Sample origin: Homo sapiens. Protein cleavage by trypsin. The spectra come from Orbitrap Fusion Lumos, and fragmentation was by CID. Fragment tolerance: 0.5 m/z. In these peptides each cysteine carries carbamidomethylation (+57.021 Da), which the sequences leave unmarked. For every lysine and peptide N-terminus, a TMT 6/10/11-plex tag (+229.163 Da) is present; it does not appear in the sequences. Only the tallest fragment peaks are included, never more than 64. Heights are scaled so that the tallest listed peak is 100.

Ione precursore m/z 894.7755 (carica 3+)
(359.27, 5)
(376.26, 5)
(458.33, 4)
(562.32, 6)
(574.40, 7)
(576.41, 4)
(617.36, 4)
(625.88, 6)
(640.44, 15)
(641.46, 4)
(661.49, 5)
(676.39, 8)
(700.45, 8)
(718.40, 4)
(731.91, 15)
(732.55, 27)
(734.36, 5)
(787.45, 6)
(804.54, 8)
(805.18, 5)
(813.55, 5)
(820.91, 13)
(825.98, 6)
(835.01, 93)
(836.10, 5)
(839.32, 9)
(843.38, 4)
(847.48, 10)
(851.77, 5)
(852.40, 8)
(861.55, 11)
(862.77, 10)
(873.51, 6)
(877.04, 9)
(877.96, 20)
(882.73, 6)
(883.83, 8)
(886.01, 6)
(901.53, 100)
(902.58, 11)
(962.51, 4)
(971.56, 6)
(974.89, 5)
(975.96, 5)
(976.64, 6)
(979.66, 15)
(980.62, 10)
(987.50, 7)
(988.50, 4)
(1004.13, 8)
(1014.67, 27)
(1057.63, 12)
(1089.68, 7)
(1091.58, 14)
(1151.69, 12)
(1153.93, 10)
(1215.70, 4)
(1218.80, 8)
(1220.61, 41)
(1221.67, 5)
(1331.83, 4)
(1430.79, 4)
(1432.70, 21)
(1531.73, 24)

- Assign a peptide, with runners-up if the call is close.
  CQVDETEEPDVHLPQPYAVAR (confidence 0.99)

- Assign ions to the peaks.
  562.32 (y5-NH3), 576.41 (y10++), 617.36 (b3), 625.88 (y11++), 676.39 (y6), 731.91 (y13++), 804.54 (y7), 825.98 (b12-H2O++), 835.01 (b12++), 843.38 (b5-H2O), 901.53 (y8), 902.58 (y8 M+1), 962.51 (b6), 975.96 (y17++), 1004.13 (b15++), 1014.67 (y9), 1091.58 (b7), 1151.69 (y10), 1220.61 (b8), 1221.67 (b8 M+1), 1432.70 (b10), 1531.73 (b11)

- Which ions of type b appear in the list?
  b3, b6, b7, b8, b10, b11, b12 and b15.